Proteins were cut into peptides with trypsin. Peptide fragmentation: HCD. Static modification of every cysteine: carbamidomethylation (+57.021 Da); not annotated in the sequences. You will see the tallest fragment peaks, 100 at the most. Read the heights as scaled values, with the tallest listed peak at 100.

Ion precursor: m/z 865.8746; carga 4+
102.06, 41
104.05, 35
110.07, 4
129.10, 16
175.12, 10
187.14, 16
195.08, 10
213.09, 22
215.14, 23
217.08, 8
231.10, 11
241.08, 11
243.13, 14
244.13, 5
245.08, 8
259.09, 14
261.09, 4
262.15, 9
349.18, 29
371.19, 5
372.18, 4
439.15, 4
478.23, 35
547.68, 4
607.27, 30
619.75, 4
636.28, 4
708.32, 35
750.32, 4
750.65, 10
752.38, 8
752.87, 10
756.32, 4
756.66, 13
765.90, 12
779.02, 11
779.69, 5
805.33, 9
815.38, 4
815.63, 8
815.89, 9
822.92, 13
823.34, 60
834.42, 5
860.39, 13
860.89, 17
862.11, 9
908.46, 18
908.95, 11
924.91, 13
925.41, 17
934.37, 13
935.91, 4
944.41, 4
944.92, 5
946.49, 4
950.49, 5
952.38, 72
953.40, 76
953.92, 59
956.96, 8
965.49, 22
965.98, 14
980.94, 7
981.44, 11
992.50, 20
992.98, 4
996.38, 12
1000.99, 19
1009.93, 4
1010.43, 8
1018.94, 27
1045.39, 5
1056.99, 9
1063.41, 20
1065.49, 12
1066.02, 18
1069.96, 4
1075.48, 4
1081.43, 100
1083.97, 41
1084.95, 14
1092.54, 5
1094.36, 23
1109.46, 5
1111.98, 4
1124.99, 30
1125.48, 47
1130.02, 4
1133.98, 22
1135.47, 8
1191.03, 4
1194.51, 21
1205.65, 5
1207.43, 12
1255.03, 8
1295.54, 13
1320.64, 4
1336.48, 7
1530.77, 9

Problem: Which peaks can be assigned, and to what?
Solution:
175.12	y1 +R
262.15	y2 +S
349.18	y3 +S
478.23	y4 +E
607.27	y5 +E
708.32	y6 +T
823.34	y7 +D
952.38	y8 +E
1081.43	y9 +E
1194.51	y10 +L
1295.54	y11 +T
371.19	b4
992.50	b9
860.39	b16²⁺
924.91	b17²⁺ +E
953.40	b18²⁺ +G
1018.94	b19²⁺ +M
1133.98	b21²⁺ +ET
756.32	b21³⁺
805.33	y7-H2O
934.37	y8-H2O
1063.41	y9-H2O
944.41	b18-H2O²⁺
944.92	b18-NH3²⁺
1009.93	b19-H2O²⁺
1010.43	b19-NH3²⁺
1124.99	b21-H2O²⁺
1125.48	b21-NH3²⁺
187.14	int TL-CO
213.09	int ET-H2O
215.14	int TL
217.08	int DT
231.10	int ET
241.08	int EE-H2O
243.13	int LE
245.08	int DE
259.09	int EE
261.09	int ME
372.18	int LEE
102.06	imm. E
104.05	imm. M
860.89	b16²⁺ isotope
925.41	b17²⁺ isotope

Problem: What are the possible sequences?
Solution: AAIDKSYDKPAVDDDDEGMETLEEDTEESSR - 99%